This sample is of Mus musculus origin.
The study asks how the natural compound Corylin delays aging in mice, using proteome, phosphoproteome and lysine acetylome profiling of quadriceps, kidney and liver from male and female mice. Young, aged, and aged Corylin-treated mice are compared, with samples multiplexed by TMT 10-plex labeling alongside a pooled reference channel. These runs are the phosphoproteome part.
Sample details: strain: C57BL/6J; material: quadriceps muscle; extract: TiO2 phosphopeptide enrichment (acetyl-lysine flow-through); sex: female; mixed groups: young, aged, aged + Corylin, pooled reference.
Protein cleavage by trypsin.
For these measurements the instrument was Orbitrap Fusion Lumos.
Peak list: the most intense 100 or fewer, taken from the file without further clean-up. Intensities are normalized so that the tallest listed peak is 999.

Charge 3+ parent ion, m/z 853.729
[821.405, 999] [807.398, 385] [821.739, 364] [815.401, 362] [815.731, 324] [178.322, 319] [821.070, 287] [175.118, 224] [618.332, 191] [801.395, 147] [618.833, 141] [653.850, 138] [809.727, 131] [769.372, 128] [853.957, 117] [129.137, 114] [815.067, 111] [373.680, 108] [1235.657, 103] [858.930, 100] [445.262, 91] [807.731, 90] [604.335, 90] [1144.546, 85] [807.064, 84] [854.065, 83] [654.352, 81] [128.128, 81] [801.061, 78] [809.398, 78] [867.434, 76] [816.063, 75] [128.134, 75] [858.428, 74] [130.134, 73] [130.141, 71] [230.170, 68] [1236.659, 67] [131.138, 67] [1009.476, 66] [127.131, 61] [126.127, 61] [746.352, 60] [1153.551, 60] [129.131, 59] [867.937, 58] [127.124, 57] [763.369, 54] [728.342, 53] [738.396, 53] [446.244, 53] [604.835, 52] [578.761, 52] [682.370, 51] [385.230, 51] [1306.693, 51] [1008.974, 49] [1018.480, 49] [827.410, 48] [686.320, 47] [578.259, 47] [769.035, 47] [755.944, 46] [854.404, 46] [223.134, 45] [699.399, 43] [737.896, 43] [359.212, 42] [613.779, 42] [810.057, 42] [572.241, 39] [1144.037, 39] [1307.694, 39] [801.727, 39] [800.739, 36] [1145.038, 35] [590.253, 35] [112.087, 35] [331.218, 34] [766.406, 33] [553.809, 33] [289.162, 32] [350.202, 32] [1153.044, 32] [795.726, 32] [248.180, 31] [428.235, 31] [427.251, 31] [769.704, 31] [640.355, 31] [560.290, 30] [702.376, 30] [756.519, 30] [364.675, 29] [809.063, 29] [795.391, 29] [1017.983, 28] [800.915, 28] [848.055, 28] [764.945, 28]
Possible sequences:
#1 (tmt)-ESPRPPAAAEAPAGS(ph)DGEDGGRR | 0.99
Formula: C98[13C]4H165N33[15N]O41P
Calculated monoisotopic mass: 2558.1714 Da
Share of listed intensity explained: 42%
Cleavages seen: 14 of 22
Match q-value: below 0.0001
Source protein: La-related protein 1 (Larp1, Q6ZQ58)
Neutral mass: 2558.165 Da
Fragment annotation:
821.070 → p-98^3
175.118 → y1
618.332 → b10^2
618.833 → b10^2 13C
653.850 → b11^2
129.137 → reporter ion
373.680 → y7^2
1235.657 → b10
858.930 → b16-98^2 13C
445.262 → y4
1144.546 → b22-98^2 13C
654.352 → b11^2 13C
128.128 → reporter ion
128.134 → reporter ion
858.428 → b16-98^2
130.134 → reporter ion
130.141 → reporter ion
230.170 → whole tag
1236.659 → b10 13C
131.138 → reporter ion
1009.476 → b19-98^2 13C
127.131 → reporter ion
126.127 → reporter ion
746.352 → y7
129.131 → reporter ion
127.124 → reporter ion
728.342 → y7-18
738.396 → b13^2 13C
446.244 → b2
578.761 → y12-98^2 13C
682.370 → b4-17
1306.693 → b11
1008.974 → b19-98^2
578.259 → y12-98^2
223.134 → y4^2
699.399 → b4
737.896 → b13^2
359.212 → b1
613.779 → y13-98^2
1144.037 → b22-98^2
1307.694 → b11 13C
112.087 → imm R-17
331.218 → y2
766.406 → b14^2
553.809 → b9^2
350.202 → b4^2
428.235 → b2-18
427.251 → y4-18
560.290 → y5
702.376 → b12^2
364.675 → y7-18^2
800.915 → b15-98^2
848.055 → p-17^3